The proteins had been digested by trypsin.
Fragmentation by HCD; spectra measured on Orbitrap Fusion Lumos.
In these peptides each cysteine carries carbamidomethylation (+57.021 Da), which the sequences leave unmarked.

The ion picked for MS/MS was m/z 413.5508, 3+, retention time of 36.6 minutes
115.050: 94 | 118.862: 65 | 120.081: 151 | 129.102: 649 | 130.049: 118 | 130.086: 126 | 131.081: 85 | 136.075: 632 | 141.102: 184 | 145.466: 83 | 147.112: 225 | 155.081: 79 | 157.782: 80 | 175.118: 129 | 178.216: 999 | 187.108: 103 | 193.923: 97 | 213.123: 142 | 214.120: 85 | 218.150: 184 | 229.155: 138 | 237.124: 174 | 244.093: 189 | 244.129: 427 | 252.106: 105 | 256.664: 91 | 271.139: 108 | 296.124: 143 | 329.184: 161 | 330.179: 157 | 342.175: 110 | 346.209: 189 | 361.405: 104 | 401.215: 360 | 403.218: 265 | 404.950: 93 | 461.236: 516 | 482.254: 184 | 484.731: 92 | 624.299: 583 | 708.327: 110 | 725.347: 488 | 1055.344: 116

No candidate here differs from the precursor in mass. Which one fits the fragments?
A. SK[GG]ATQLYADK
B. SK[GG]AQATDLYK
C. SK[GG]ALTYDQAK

The peptide is SK[GG]ALTYDQAK (C). Matched fragment ions of the b and y series: 3 for A, 3 for B and 8 for C.

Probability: 0.99
What each peak is: y1-H2O (129.10), y1-NH3 (130.09), imm Y (136.08), y1 (147.11), y2 (218.15), int DQ (244.09), y3-NH3 (329.18), b2 (330.18), y3 (346.21), b3 (401.22), y4 (461.24), y5 (624.30), y6-NH3 (708.33), y6 (725.35)